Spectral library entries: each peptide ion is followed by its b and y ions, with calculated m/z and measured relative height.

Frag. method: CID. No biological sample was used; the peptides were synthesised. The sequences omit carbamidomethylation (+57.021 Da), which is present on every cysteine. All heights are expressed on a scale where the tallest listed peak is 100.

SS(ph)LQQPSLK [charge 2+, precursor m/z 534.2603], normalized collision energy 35
255.0377 [2%] <b2>
260.1969 [2%] <y2>
347.2289 [2%] <y3>
350.7030 [2%] <y6^2+>
368.1217 [2%] <b3>
407.2451 [3%] <y7^2+>
444.2816 [100%] <y4>
490.7443 [4%] <y8^2+>
496.1803 [14%] <b4>
572.3402 [28%] <y5>
624.2389 [28%] <b5>
700.3988 [19%] <y6>
721.2916 [1%] <b6>
813.4828 [4%] <y7>
921.4077 [4%] <b8>

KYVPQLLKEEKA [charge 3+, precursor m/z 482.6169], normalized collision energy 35
218.1499 [4%] <y2>
244.6470 [1%] <b4^2+>
292.1656 [3%] <b2>
302.6687 [2%] <y5^2+>
308.6763 [4%] <b5^2+>
347.1925 [10%] <y3>
359.2107 [6%] <y6^2+>
365.2183 [5%] <b6^2+>
391.2340 [13%] <b3>
415.7527 [7%] <y7^2+>
421.7604 [5%] <b7^2+>
476.2351 [12%] <y4>
488.2867 [3%] <b4>
528.3084 [46%] <y9^2+>
550.3292 [15%] <b9^2+>
577.8426 [24%] <y10^2+>
604.3301 [15%] <y5>
614.8505 [15%] <b10^2+>
616.3453 [17%] <b5>
659.3743 [100%] <y11^2+>
678.8979 [36%] <b11^2+>
717.4141 [6%] <y6>
729.4294 [8%] <b6>
830.4982 [5%] <y7>
842.5134 [4%] <b7>
1055.6095 [5%] <y9>

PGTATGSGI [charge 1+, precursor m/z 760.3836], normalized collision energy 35
256.1292 [31%] <b3>
276.1554 [10%] <y3>
327.1663 [41%] <b4>
333.1768 [8%] <y4>
428.2140 [87%] <b5>
434.2245 [100%] <y5>
485.2354 [31%] <b6>
505.2617 [46%] <y6>
572.2675 [82%] <b7>
606.3093 [51%] <y7>
629.2889 [56%] <b8>
663.3308 [21%] <y8>

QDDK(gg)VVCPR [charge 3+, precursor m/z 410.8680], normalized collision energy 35
175.1190 [2%] <y1>
216.6048 [6%] <y3^2+>
244.0928 [2%] <b2>
266.1390 [45%] <y4^2+>
272.1717 [27%] <y2>
301.1324 [4%] <b4^2+>
315.6732 [7%] <y5^2+>
350.6667 [54%] <b5^2+>
359.1198 [6%] <b3>
400.2009 [46%] <b6^2+>
432.2024 [100%] <y3>
436.7422 [4%] <y6^2+>
480.2162 [9%] <b7^2+>
494.2556 [7%] <y7^2+>
528.7426 [1%] <b8^2+>
531.2708 [85%] <y4>
551.7691 [4%] <y8^2+>
601.2576 [3%] <b4>
630.3392 [4%] <y5>
700.3260 [11%] <b5>

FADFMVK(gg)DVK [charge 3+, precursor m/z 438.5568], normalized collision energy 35
147.1128 [12%] <y1>
219.1128 [24%] <b2>
246.1812 [88%] <y2>
302.1767 [18%] <y4^2+>
334.1397 [17%] <b3>
351.7109 [22%] <y5^2+>
361.2082 [25%] <y3>
417.2311 [20%] <y6^2+>
477.2311 [10%] <b7^2+>
481.2082 [15%] <b4>
490.7653 [23%] <y7^2+>
534.7446 [100%] <b8^2+>
548.2788 [86%] <y8^2+>
583.7974 [31%] <y9^2+>
584.2788 [31%] <b9^2+>
603.3461 [68%] <y4>
612.2487 [46%] <b5>
702.4145 [23%] <y5>
711.3171 [27%] <b6>
833.4550 [5%] <y6>
1068.4819 [2%] <b8>

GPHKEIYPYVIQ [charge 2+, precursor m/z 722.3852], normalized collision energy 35
260.1605 [10%] <y2>
413.2163 [1%] <b7^2+>
420.2354 [2%] <b4>
522.2922 [2%] <y4>
543.2744 [2%] <b9^2+>
549.2780 [2%] <b5>
592.8086 [48%] <b10^2+>
619.3450 [40%] <y5>
645.3481 [33%] <y10^2+>
649.3506 [100%] <b11^2+>
662.3621 [27%] <b6>
693.8745 [8%] <y11^2+>
782.4083 [30%] <y6>
825.4254 [47%] <b7>
895.4924 [3%] <y7>
1024.5350 [2%] <y8>
1085.5415 [6%] <b9>
1152.6299 [3%] <y9>
1184.6099 [26%] <b10>
1297.6940 [16%] <b11>

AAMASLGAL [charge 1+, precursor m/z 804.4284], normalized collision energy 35
345.1591 [1%] <b4>
373.2445 [2%] <y4>
432.1911 [4%] <b5>
460.2766 [10%] <y5>
531.3137 [6%] <y6>
545.2752 [24%] <b6>
602.2966 [20%] <b7>
662.3542 [8%] <y7>
673.3338 [100%] <b8>

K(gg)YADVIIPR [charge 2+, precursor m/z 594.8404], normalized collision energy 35
175.1190 [4%] <y1>
272.1717 [71%] <y2>
385.2558 [47%] <y3>
406.2085 [30%] <b2>
459.2582 [3%] <b7^2+>
477.2456 [32%] <b3>
498.3398 [34%] <y4>
597.4083 [2%] <y5>
691.3409 [22%] <b5>
712.4352 [39%] <y6>
783.4723 [100%] <y7>
804.4250 [36%] <b6>
917.5091 [72%] <b7>
946.5356 [11%] <y8>
1014.5618 [2%] <b8>

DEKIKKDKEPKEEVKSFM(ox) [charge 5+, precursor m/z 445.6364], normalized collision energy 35
370.8548 [7%] <y9^3+>
371.7265 [7%] <b6^2+>
373.1718 [7%] <b3>
429.2400 [100%] <b7^2+>
456.5674 [7%] <y11^3+>
528.2487 [10%] <y4>
533.2859 [17%] <b13^3+>
555.7786 [7%] <y9^2+>
557.8088 [10%] <b9^2+>
609.0070 [7%] <b15^3+>

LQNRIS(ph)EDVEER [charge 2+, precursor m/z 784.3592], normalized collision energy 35
242.1499 [3%] <b2>
304.1616 [62%] <y2>
433.2041 [17%] <y3>
461.2131 [3%] <b7^2+>
512.2939 [16%] <b4>
518.7266 [4%] <b8^2+>
528.7159 [3%] <y8^2+>
532.2725 [100%] <y4>
606.7665 [9%] <y9^2+>
625.3780 [40%] <b5>
647.2995 [41%] <y5>
663.7879 [10%] <y10^2+>
697.3034 [3%] <b11^2+>
727.8172 [27%] <y11^2+>
776.3421 [36%] <y6>
921.4189 [13%] <b7>
943.3405 [27%] <y7>
1036.4459 [36%] <b8>
1056.4246 [5%] <y8>
1135.5143 [14%] <b9>
1212.5256 [1%] <y9>
1264.5569 [31%] <b10>
1326.5686 [2%] <y10>
1393.5995 [7%] <b11>

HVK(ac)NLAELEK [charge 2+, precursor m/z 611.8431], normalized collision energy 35
237.1346 [27%] <b2>
276.1554 [6%] <y2>
317.6872 [2%] <b5^2+>
353.2057 [2%] <b6^2+>
389.2395 [32%] <y3>
407.2401 [4%] <b3>
417.7271 [2%] <b7^2+>
493.7795 [1%] <y8^2+>
518.2820 [9%] <y4>
521.2831 [4%] <b4>
538.7904 [3%] <b9^2+>
543.3137 [10%] <y9^2+>
589.3192 [10%] <y5>
634.3671 [10%] <b5>
702.4033 [3%] <y6>
705.4042 [12%] <b6>
816.4462 [22%] <y7>
834.4468 [45%] <b7>
947.5309 [23%] <b8>
986.5517 [100%] <y8>
1076.5735 [31%] <b9>
1085.6201 [24%] <y9>